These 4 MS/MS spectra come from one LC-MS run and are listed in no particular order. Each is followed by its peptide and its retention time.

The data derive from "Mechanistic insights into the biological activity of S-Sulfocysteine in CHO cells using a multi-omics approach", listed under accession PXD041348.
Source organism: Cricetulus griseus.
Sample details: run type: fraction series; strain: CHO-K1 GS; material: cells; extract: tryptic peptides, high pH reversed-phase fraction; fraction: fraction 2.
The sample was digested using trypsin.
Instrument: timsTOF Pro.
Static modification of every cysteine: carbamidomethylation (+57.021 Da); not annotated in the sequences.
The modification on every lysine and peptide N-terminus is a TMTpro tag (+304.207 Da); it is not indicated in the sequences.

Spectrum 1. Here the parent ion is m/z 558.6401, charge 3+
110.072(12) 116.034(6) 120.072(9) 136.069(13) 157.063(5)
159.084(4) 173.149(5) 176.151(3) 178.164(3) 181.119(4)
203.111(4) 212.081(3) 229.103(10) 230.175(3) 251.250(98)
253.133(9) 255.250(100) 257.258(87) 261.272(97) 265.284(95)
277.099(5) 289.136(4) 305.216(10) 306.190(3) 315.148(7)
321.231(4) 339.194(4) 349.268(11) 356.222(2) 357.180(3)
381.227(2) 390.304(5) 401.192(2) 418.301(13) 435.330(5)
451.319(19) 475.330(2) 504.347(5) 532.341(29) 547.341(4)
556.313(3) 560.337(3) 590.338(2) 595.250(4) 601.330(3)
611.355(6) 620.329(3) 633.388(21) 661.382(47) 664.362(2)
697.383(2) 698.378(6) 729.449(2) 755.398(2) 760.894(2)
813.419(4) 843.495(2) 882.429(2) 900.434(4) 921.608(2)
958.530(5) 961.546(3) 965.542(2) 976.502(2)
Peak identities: {"451.319": "y1", "611.355": "y2", "698.378": "y3", "813.419": "y4", "900.434": "y5", "418.301": "b1", "532.341": "b2", "661.382": "b3", "882.429": "y5-H2O", "843.495": "b5-H2O", "958.530": "b6-H2O", "390.304": "a1", "504.347": "a2", "633.388": "a3", "305.216": "intact tag"}
Ranking:
- INELSDSCK	0.99
Retention time: 85.2 min

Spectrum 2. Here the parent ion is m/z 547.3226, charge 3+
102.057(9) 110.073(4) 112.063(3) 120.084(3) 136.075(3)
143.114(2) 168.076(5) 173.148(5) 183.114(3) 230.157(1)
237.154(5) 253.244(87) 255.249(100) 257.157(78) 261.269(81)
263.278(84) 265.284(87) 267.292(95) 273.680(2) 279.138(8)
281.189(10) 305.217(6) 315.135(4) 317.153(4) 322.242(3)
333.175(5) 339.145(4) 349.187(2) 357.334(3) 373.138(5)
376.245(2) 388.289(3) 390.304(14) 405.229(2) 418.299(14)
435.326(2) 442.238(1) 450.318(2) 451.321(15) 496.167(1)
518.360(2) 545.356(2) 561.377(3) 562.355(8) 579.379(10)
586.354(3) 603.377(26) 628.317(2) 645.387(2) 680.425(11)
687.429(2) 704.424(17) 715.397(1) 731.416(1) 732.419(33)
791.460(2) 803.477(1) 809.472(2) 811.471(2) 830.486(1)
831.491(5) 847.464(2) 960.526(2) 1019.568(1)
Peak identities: {"451.321": "y1", "579.379": "y2", "680.425": "y3", "809.472": "y4", "418.299": "b1", "603.377": "b3", "732.419": "b4", "831.491": "b5", "960.526": "b6", "562.355": "y2-NH3", "791.460": "y4-H2O", "1019.568": "y6-H2O", "586.354": "b3-NH3", "715.397": "b4-NH3", "390.304": "a1", "518.360": "a2", "704.424": "a4", "305.217": "intact tag"}
Ranking:
- IQGEVETQK	0.99
Retention time: 74.8 min

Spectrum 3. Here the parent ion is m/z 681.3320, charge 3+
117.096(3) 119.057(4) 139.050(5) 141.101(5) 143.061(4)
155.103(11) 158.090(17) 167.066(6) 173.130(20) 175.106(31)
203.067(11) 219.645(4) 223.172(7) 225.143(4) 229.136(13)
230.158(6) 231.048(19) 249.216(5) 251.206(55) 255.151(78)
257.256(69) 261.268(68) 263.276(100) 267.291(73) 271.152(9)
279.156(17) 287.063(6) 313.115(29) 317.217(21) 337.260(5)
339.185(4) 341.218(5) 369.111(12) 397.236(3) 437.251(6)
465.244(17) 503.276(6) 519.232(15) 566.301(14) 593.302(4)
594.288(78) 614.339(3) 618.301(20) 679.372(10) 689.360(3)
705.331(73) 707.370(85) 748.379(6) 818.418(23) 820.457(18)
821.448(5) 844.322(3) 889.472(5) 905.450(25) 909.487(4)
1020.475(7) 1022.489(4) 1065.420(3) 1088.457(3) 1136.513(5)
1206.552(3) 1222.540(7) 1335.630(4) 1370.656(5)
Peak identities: {"519.232": "y4", "618.301": "y5", "705.331": "y6", "818.418": "y7", "905.450": "y8", "1020.475": "y9", "1222.540": "y11", "1335.630": "y12", "465.244": "b1", "594.288": "b2", "707.370": "b3", "820.457": "b4", "158.090": "y1-NH3", "689.360": "b3-H2O", "889.472": "b5-H2O", "1206.552": "b8-H2O", "437.251": "a1", "679.372": "a3"}
Ranking:
- CELLSDDSLSVCSPR	0.99
Retention time: 109.7 min

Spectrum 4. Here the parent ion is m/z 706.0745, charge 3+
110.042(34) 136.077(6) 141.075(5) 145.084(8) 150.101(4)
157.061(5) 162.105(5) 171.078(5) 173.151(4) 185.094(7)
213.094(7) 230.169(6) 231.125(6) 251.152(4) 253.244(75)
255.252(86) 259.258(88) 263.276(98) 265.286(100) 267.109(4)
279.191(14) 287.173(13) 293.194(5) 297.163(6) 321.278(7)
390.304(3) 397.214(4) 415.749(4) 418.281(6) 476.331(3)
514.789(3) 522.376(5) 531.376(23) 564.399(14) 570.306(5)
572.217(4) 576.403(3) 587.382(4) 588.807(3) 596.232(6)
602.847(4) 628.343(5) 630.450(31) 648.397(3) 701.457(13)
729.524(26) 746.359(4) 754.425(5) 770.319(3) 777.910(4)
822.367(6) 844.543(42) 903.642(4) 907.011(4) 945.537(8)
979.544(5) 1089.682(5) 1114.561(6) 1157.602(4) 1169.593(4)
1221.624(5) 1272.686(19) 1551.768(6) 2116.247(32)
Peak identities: {"564.399": "y2", "701.457": "y3", "415.749": "y4++", "945.537": "y5", "1272.686": "y8", "531.376": "b2", "630.450": "b3", "729.524": "b4", "844.543": "b5", "514.789": "y6-H2O++", "1157.602": "y7-H2O", "390.304": "a1", "572.217": "int(PETDE)"}
Ranking:
- LLVVDPETDEHLK	0.99
Retention time: 117.7 min